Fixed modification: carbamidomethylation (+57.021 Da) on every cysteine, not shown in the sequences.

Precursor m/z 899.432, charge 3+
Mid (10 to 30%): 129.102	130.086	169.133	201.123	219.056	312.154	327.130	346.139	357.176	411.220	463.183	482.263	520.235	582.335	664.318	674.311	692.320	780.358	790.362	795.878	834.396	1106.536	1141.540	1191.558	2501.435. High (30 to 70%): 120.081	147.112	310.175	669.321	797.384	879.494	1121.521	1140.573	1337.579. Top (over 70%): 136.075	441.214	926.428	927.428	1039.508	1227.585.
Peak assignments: 147.112 y1 +K, 310.175 y2 +Y, 441.214 y3 +M, 669.321 y5 +DI, 797.384 y6 +Q, 926.428 y7 +E, 1039.508 y8 +L, 1227.585 y10 +ST, 692.320 b7, 129.102 y1-H2O, 130.086 y1-NH3, 780.358 y6-NH3, 674.311 b7-H2O, 1337.579 b13-H2O, 201.123 internal LS, 357.176 internal QDI, 136.075 immonium Y, 927.428 y7 isotope
Best match: AADGTYILNGDYTLSTLEQDIMYK selected as M+1
Chance of being right: 0.85
Monoisotopic mass: 2694.2735 Da | Explained intensity: 61% | Backbone bonds with an ion: 9 of 23 | Source protein: A disintegrin and metalloproteinase with thrombospondin motifs 1 (ADAMTS1, Q9UHI8) | Observed mass: 2695.274 Da (M+1 peak) | Residues whose order the peaks leave open: A1-I7, L8-L14, S15-T16, D20-I21

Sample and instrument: Sample origin: Homo sapiens. Conditions of this sample: material: conditioned medium (secretome); treatment: normoxia (21% oxygen); time: 24 h; medium: serum-free DMEM; method: SILAC (heavy R10/K8 and light R0/K0, mixed 1:1); silac mix: bone tropic heavy, parental light. Proteins were cut into peptides with trypsin. Fragmentation was done with HCD.